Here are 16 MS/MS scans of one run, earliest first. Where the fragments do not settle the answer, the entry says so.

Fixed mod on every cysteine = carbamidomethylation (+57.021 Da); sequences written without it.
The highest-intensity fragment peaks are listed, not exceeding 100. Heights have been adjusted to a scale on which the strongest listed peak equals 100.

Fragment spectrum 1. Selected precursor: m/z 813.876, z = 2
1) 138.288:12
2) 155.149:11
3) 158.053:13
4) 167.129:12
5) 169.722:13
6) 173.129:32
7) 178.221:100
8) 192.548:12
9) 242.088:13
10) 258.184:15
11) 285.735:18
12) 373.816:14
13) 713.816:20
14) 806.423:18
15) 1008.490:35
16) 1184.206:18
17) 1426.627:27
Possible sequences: {"SLSDSESDDSKSK[GG]K": "30%", "SLSDSESDDSK[GG]SKK": "20%", "SLSDSESDDSKSKK[GG]": "10%"}
Localization is not certain.
Neutral mass: 1625.737 Da
Assignments, assuming the first:
mz,ion
173.13,a(2)
713.82,y(12)²⁺
806.42,y(6)
1008.49,y(8)
1426.63,y(12)

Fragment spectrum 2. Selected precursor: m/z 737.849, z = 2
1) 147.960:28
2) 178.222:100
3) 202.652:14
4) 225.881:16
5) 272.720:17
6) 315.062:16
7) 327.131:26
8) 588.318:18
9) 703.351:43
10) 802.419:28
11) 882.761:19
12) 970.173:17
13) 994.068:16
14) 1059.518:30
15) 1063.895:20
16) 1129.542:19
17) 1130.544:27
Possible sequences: {"ESGAAEQVDNK[GG]GR": "90%"}
Theoretical neutral mass: 1473.6808 Da; Cleavages seen: 5 of 12; Neutral mass: 1473.683 Da; Stretches of unproven order: E1-A4, E6-Q7, N10-R13
Assignments:
mz,ion
327.13,b(4)-H2O
588.32,y(4)
703.35,y(5)
802.42,y(6)
1059.52,y(8)
1130.54,y(9)

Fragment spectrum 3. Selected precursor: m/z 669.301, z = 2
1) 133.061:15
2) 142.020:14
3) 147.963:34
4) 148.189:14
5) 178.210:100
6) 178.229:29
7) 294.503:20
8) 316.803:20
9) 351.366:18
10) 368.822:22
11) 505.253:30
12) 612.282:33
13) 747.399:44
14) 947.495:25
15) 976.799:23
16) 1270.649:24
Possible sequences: {"DCDSLK[GG]GLCR": "90%"}
Theoretical neutral mass: 1336.5864 Da; Cleavages seen: 3 of 9; Neutral mass: 1336.587 Da; Stretches of unproven order: D1-D3, S4-L5, G7-R10
Assignments:
mz,ion
505.25,y(4)
747.40,y(5)
947.50,y(7)

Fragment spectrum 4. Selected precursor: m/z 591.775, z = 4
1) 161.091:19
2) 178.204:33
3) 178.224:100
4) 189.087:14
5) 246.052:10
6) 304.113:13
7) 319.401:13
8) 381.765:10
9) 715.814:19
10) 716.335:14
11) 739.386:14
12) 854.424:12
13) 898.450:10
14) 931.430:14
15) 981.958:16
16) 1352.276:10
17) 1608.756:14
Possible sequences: {"TSDVTSTK[GG]GNEFEDYCLKR": "90%"}
Theoretical neutral mass: 2363.0700 Da; Cleavages seen: 5 of 18; Neutral mass: 2363.071 Da; Stretches of unproven order: T1-S2, V4-K8, G9-E13, Y15-R19
Assignments:
mz,ion
161.09,a(2)
189.09,b(2)
304.11,b(3)
715.81,y(11)²⁺
739.39,y(5)
854.42,y(6)

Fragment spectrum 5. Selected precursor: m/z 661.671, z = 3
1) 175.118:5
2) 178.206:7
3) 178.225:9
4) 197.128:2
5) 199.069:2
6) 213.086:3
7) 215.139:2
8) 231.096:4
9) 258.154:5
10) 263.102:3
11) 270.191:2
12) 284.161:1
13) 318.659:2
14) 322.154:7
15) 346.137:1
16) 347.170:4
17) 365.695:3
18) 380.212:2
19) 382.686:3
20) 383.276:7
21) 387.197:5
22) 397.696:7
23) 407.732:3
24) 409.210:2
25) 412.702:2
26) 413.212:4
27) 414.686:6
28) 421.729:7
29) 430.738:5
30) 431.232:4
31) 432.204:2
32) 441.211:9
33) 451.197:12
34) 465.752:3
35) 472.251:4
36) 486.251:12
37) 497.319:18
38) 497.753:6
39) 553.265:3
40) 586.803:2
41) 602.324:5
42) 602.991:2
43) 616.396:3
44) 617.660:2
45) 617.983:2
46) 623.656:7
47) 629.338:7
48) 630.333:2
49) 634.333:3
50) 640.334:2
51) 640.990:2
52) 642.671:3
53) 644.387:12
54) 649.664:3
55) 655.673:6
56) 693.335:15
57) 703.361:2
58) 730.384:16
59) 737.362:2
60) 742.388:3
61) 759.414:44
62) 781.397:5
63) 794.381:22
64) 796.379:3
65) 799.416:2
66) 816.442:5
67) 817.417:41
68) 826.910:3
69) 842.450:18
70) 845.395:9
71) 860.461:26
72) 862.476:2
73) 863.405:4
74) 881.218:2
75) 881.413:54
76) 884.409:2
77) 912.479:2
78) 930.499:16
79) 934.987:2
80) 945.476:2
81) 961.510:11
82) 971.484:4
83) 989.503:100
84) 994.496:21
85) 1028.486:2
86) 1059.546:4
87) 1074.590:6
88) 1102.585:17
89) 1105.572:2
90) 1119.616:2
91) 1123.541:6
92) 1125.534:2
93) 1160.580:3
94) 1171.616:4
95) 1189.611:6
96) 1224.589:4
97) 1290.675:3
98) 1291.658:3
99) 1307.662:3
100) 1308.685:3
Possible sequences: {"RLLNFDTELSTK[GG]EM[Oxidation]R": "99%"}
Theoretical neutral mass: 1981.9891 Da; Cleavages seen: 13 of 14; Neutral mass: 1981.991 Da; Stretches of unproven order: R1-L2
Assignments:
mz,ion
175.12,y(1)
213.09,int TE-H2O
231.10,int TE
258.15,y(2)-CH4SO
263.10,int FD
270.19,b(2)
322.15,y(2)
347.17,y(4)²⁺
365.70,y(5)-CH4SO²⁺
380.21,b(6)²⁺
383.28,b(3)
387.20,y(3)-CH4SO
397.70,y(5)²⁺
409.21,y(6)-CH4SO²⁺
421.73,b(7)-H2O²⁺
430.74,b(7)²⁺
432.20,y(6)-H2O²⁺
441.21,y(6)²⁺
451.20,y(3)
465.75,y(7)-CH4SO²⁺
486.25,b(8)-H2O²⁺
497.32,b(4)
497.75,y(7)²⁺
553.27,y(8)-H2O²⁺
586.80,b(10)-NH3²⁺
616.40,a(5)
629.34,y(4)-CH4SO
640.33,parent-CH4SO³⁺
644.39,b(5)
693.34,y(4)
730.38,y(5)-CH4SO
742.39,b(6)-NH3
759.41,b(6)
794.38,y(5)
817.42,y(6)-CH4SO
842.45,b(7)-H2O
860.46,b(7)
863.41,y(6)-H2O
881.41,y(6)
930.50,y(7)-CH4SO
961.51,a(8)
989.50,b(8)
994.50,y(7)
1059.55,y(8)-CH4SO
1074.59,a(9)
1102.59,b(9)
1123.54,y(8)
1171.62,b(10)-H2O
1189.61,b(10)
1224.59,y(9)
1290.68,b(11)

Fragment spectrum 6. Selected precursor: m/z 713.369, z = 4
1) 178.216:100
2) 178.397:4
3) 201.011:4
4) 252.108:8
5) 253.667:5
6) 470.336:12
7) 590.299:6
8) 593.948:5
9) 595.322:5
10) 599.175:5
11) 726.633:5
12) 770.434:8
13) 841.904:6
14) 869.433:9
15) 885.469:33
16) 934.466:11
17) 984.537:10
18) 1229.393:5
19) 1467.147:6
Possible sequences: {"NHLTQFSPHFK[GG]SGSLAVDNADPILK": "90%"}
Theoretical neutral mass: 2849.4460 Da; Cleavages seen: 6 of 24; Neutral mass: 2849.447 Da; Stretches of unproven order: N1-H2, L3-S14, L15-A16, N19-D21, P22-K25
Assignments:
mz,ion
252.11,b(2)
470.34,y(4)
770.43,y(7)
841.90,b(14)²⁺
885.47,y(8)
984.54,y(9)

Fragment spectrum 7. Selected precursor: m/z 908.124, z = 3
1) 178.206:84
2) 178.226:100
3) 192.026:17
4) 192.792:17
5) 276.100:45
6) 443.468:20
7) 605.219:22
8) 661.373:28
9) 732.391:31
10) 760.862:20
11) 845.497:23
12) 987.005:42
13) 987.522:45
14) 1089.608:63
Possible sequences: {"SYENQKPPFDAK[GG]NPFLAAVTTNR": "50%", "SYENQK[GG]PPFDAKNPFLAAVTTNR": "5%"}
Localization is not certain.
Neutral mass: 2721.350 Da
Assignments, assuming the first:
mz,ion
605.22,b(5)-NH3
661.37,y(6)
732.39,y(7)
845.50,y(8)
987.01,y(17)²⁺
1089.61,y(10)

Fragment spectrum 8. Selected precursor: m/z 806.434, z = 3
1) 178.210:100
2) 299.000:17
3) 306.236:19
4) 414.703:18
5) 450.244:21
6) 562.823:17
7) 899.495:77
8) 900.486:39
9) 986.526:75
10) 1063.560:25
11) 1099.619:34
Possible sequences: {"MAKEELLFGGK[GG]LSPELLNTGR": "40%", "MAK[GG]EELLFGGKLSPELLNTGR": "20%"}
Localization is not certain.
Neutral mass: 2416.280 Da
Assignments, assuming the first:
mz,ion
450.24,y(8)²⁺
899.50,y(8)
986.53,y(9)
1099.62,y(10)

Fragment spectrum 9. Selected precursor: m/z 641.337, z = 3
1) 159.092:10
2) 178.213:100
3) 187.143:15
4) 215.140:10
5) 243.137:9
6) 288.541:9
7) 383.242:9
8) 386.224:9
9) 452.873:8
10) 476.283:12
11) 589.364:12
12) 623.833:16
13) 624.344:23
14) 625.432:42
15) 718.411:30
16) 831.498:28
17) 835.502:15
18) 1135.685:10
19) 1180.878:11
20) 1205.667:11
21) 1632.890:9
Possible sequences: {"TLDQMEPYLIELSK[GG]K": "85%", "TLDQMEPYLIELSKK[GG]": "5%"}
Localization is not certain.
Theoretical neutral mass: 1920.9867 Da; Cleavages seen: 5 of 14; Neutral mass: 1920.989 Da; Stretches of unproven order: T1-L2, D3-L9, S13-K15
Assignments, assuming the first:
mz,ion
187.14,a(2)
215.14,b(2)
476.28,y(3)
589.36,y(4)
718.41,y(5)
831.50,y(6)

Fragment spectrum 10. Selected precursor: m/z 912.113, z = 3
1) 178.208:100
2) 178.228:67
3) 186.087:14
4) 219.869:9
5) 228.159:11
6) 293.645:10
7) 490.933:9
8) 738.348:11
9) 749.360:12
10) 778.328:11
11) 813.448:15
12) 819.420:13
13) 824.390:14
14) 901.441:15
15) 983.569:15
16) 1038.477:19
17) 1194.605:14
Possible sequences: {"GQYPVFNQYPK[GG]FIVDYQTQER": "60%"}
Neutral mass: 2733.317 Da
Assignments:
mz,ion
186.09,b(2)
819.42,y(12)²⁺
824.39,y(6)
1038.48,y(8)

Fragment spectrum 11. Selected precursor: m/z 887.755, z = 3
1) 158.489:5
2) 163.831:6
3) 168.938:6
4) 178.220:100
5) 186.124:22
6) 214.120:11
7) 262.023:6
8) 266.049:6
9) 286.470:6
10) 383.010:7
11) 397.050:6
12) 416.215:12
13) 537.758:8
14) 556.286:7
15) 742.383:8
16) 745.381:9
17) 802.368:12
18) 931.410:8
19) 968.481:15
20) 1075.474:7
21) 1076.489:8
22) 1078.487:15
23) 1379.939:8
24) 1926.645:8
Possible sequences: {"NVADYYPEYK[GG]LLFEGAGSNPGDK": "90%"}
Theoretical neutral mass: 2660.2395 Da; Cleavages seen: 6 of 22; Neutral mass: 2660.243 Da; Stretches of unproven order: N1-V2, A3-Y6, P7-L12, G15-N19, P20-K23
Assignments:
mz,ion
186.12,a(2)
214.12,b(2)
416.22,y(4)
802.37,y(9)
931.41,y(10)
968.48,y(17)²⁺
1078.49,y(11)

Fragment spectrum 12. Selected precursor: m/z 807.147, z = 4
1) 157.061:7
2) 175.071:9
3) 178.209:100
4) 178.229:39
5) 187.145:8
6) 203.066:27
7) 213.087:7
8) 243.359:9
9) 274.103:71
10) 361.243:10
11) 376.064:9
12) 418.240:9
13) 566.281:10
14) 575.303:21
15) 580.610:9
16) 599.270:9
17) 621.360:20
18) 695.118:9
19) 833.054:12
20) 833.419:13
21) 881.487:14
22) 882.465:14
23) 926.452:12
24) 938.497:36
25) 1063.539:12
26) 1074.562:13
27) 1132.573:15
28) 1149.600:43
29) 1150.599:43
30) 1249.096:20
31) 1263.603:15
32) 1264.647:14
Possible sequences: {"SDALETLGFLNHYQMK[GG]NPNGPYPYTLK": "90%"}
Theoretical neutral mass: 3224.5601 Da; Cleavages seen: 6 of 26; Neutral mass: 3224.559 Da; Stretches of unproven order: S1-D2, L4-N17, P18-N19, G20-Y22, P23-Y24, T25-K27
Assignments:
mz,ion
175.07,a(2)
203.07,b(2)
274.10,b(3)
361.24,y(3)
575.30,y(10)²⁺
599.27,b(6)-H2O
621.36,y(5)
938.50,y(8)
1132.57,y(10)-NH3
1149.60,y(10)
1150.60,y(10) 13C

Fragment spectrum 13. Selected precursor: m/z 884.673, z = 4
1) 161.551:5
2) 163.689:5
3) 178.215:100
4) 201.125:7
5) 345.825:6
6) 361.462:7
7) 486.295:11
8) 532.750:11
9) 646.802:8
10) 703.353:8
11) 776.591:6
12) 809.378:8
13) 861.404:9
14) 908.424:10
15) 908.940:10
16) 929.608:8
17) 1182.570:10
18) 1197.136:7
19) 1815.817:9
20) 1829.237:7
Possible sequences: {"YHQHLQEQLDLDLSPLEYMMK[GG]CYPEIK": "90%"}
Theoretical neutral mass: 3534.6622 Da; Cleavages seen: 7 of 26; Neutral mass: 3534.663 Da; Stretches of unproven order: Y1-Q8, L9-D10, D12-S14, P15-M19, M20-K21, C22-Y23, P24-K27
Assignments:
mz,ion
486.30,y(4)
532.75,b(8)²⁺
646.80,b(10)²⁺
703.35,b(11)²⁺
809.38,y(6)
908.42,y(13)²⁺
1182.57,y(8)
1815.82,y(13)

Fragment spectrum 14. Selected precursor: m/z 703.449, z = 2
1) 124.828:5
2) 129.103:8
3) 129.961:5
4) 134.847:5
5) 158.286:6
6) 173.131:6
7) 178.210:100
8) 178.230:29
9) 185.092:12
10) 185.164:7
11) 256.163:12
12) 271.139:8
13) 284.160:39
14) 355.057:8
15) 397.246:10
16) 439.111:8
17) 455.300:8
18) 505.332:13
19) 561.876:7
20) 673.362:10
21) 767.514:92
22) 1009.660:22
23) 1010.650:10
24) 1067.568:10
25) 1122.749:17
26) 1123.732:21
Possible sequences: {"[Acetyl]-AAVLK[GG]PVLLGLR": "90%"}
Theoretical neutral mass: 1404.8817 Da; Cleavages seen: 4 of 11; Neutral mass: 1404.883 Da; Stretches of unproven order: A1-A2, P6-R12
Assignments:
mz,ion
185.09,b(2)
256.16,a(3)
284.16,b(3)
397.25,b(4)
455.30,int VLK[GG]
505.33,y(8)²⁺
561.88,y(9)²⁺
767.51,y(7)
1009.66,y(8)
1122.75,y(9)

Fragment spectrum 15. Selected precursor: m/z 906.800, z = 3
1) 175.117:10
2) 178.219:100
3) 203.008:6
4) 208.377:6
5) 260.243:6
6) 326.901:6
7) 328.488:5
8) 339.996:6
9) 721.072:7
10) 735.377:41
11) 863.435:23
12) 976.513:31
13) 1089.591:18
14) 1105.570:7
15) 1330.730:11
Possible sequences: {"GGGPTSSEQIMK[GG]TGALLLQGFIQDR": "90%"}
Theoretical neutral mass: 2717.3807 Da; Cleavages seen: 6 of 24; Neutral mass: 2717.378 Da; Stretches of unproven order: G1-T13, G14-L16, G20-D24
Assignments:
mz,ion
175.12,y(1)
735.38,y(6)
863.44,y(7)
976.51,y(8)
1089.59,y(9)
1330.73,y(12)

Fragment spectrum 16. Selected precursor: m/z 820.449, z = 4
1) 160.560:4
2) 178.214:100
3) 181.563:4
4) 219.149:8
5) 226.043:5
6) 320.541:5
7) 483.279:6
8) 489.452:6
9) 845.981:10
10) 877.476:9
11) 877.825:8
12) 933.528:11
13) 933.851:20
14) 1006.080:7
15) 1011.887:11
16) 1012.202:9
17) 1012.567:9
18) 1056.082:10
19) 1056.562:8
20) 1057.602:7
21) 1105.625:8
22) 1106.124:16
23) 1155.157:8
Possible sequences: {"VFSFPAPSHVVTATFPYTTILSIWLATRR": "60%"}
Neutral mass: 3277.767 Da
Assignments:
mz,ion
219.15,a(2)
845.98,y(14)²⁺
877.48,y(23)³⁺
933.53,y(25)³⁺
1056.08,y(18)²⁺
1105.63,y(19)²⁺
1106.12,y(19)²⁺ 13C
1155.16,y(20)²⁺

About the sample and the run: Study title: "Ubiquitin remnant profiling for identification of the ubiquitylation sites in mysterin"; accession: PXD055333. Organism: Homo sapiens. Sample details: strain: HEK293T; material: cells; genotype: mysterin RING finger and RZ finger mutant (H4014N/H4509A) overexpression; extract: K-ε-GG ubiquitin remnant peptide enrichment. The enzyme used for digestion was trypsin. Instrument = Orbitrap Fusion Lumos; fragmentation = HCD.